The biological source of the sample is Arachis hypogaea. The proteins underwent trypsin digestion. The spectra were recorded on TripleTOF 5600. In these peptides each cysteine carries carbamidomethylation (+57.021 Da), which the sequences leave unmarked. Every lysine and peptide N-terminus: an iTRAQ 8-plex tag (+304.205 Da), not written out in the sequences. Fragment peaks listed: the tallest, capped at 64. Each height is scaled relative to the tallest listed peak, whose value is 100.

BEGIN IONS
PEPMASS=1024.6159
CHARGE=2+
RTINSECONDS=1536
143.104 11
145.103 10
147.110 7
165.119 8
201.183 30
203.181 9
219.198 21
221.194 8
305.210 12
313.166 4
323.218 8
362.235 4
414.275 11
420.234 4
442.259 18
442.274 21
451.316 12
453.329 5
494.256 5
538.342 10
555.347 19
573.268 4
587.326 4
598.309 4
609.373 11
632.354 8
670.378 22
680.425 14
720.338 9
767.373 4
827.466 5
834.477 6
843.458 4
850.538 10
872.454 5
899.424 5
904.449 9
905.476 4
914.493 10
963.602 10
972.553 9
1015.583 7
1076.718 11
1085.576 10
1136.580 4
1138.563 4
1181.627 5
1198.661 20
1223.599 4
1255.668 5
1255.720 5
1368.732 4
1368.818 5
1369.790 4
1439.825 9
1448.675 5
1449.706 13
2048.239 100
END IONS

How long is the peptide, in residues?
It has 14 residues.

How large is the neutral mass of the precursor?
2047.217 Da, the result of (m/z minus 1.00728) times 2.

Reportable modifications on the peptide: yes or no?
Nope.

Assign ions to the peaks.
305.210 is intact tag, 414.275 is a1+, 442.274 is b1+, 451.316 is y1+, 538.342 is y2+, 555.347 is b2+, 609.373 is y3+, 670.378 is b3+, 680.425 is y4+, 850.538 is y6+, 963.602 is y7+, 1015.583 is p-H2O++, 1076.718 is y8+, 1085.576 is b7+, 1181.627 is b8-NH3+, 1198.661 is b8+, 1255.668 is b9+, 1439.825 is b11+

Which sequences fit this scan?
HIDSNTLLGIAASK
Probability correct: 99%

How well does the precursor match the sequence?
Calculation gives m/z 1024.6016, hence an error of +13.9 ppm.

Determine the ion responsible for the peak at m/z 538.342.
You are looking at y2+ at m/z 538.342, which corresponds to the last 2 residues (SK), charge 1+.

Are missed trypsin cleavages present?
None.